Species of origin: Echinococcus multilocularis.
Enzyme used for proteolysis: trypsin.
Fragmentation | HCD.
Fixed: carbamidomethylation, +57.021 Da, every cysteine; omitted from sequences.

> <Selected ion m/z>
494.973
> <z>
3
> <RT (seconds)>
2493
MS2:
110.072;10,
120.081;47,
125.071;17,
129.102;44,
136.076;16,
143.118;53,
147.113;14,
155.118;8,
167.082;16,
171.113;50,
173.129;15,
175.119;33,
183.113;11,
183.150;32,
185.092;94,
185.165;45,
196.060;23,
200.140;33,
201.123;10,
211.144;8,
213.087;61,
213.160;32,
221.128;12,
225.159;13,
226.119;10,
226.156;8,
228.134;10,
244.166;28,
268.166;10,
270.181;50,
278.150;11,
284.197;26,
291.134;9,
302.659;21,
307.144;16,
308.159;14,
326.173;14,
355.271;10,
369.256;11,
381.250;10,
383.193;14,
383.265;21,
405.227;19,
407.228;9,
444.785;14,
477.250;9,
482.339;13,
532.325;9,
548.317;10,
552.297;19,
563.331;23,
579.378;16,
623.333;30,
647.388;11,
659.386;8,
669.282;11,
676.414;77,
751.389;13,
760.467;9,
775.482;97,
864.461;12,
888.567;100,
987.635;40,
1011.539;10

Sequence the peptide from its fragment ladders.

Precursor m/z 494.973 at 3+ works out to 1481.897 Da neutral mass.

y ladder, starting at 19.018 for water plus a proton, read from the C-terminus:
y1 147.113: +128.095 = K
y2 244.166: +97.053 = P
y3 407.228: +163.062 = Y
y4 563.331: +156.103 = R
y5 676.414: +113.083 = L/I
y6 775.482: +99.068 = V
y7 888.567: +113.085 = L/I
y8 987.635: +99.068 = V
From the end of the y ladder to the whole peptide (MH+): 495.27 = a gap, left open

b ladder as read from the N-terminus, with a proton (1.007) as the base:
b2 213.087: +212.080 = a gap that could be D + P
b3 326.173: +113.086 = L/I
b4 383.193: +57.020 = G

Across the two ladders, b 383.193 to the complement of y 987.635: 113.08 = L/I

The steps fix <212.080>LGLVLVLRYPK, where a mass stands for residues that they leave open. L = Leu or Ile.

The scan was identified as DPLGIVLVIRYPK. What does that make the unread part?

212.080 = DP (calculated 212.080)
Total: 1481.897 Da calculated, 1481.897 Da from the precursor.

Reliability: almost certain
Peaks accounted for:
147.113: y1
244.166: y2
407.228: y3
563.331: y4
676.414: y5
775.482: y6
888.567: y7
444.785: y7^2+
987.635: y8
579.378: y10^2+
213.087: b2
326.173: b3
383.193: b4
129.102: y1-18
226.156: y2-18
659.386: y5-17
308.159: b3-18
185.092: a2
143.118: internal LG-28
171.113: internal LG
183.150: internal PL-28
185.165: internal IV-28
211.144: internal PL
213.160: internal IV
268.166: internal PLG
270.181: internal GIV
284.197: internal LGI
381.250: internal PLGI
383.265: internal LGIV
532.325: internal VIRY
136.076: imm Y